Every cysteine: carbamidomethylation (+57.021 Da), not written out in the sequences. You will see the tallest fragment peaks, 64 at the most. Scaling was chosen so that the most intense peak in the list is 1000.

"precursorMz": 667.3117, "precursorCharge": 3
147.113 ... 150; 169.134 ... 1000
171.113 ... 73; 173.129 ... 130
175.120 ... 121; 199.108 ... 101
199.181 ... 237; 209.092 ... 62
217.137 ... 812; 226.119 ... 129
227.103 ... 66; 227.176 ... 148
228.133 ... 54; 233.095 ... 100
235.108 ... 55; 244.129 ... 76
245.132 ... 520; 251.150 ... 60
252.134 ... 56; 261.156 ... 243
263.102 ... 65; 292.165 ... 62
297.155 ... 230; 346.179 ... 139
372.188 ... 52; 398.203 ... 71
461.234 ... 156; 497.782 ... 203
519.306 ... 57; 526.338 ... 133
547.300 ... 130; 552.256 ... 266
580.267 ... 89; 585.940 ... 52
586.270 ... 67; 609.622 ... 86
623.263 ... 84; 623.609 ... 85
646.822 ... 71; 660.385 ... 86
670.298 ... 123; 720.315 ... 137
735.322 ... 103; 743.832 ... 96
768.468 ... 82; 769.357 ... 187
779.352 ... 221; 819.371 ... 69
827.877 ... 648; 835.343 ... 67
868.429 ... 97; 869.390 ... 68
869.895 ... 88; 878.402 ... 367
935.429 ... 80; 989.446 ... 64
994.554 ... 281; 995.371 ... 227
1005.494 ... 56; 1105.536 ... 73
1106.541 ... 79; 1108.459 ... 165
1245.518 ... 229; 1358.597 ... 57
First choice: LMTPAQIHICDGSDAENK
Confidence in the match: firm
Other possibilities: none
PTMs: only the fixed ones
Chemical formula: C82H134N24O30S2
Calculated monoisotopic mass: 1998.9139 Da
Intensity explained: 60%
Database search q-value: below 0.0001
Species: Nematostella vectensis
Precursor neutral mass: 1998.913 Da
Stretches of unproven order: L1-M2, G12-D14, A15-E16
Ions assigned:
y1	147.113
internal-TP-CO	171.113
internal-TP	199.108
a2	217.137
internal-MT	233.095
y2-NH3	244.129
b2	245.132
internal-IH	251.150
y2	261.156
internal-PAQ	297.155
b3	346.179
y3-H2O	372.188
internal-TPAQ	398.203
y4	461.234
internal-PAQIH	547.300
y15(3+)	552.256
y16(3+)	585.940
y16(3+) M+1	586.270
y11(2+)	623.263
internal-PAQIHI	660.385
y7	720.315
y13-NH3(2+)	735.322
y13(2+)	743.832
y14(2+)	779.352
y15-NH3(2+)	819.371
y15(2+)	827.877
y8	835.343
y16-H2O(2+)	869.390
y16-NH3(2+)	869.895
y16(2+)	878.402
y9	995.371
y10	1108.459
y11	1245.518
y12	1358.597

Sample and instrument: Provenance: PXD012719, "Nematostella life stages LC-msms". The sample is from Nematostella vectensis. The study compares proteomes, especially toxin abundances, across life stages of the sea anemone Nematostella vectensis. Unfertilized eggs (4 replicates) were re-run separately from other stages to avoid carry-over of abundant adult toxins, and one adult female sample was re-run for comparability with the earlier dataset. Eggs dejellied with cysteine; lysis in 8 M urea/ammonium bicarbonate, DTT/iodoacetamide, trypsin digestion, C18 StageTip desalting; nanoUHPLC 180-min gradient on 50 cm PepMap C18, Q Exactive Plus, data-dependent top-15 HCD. Cleaved with trypsin. Fragmentation = HCD.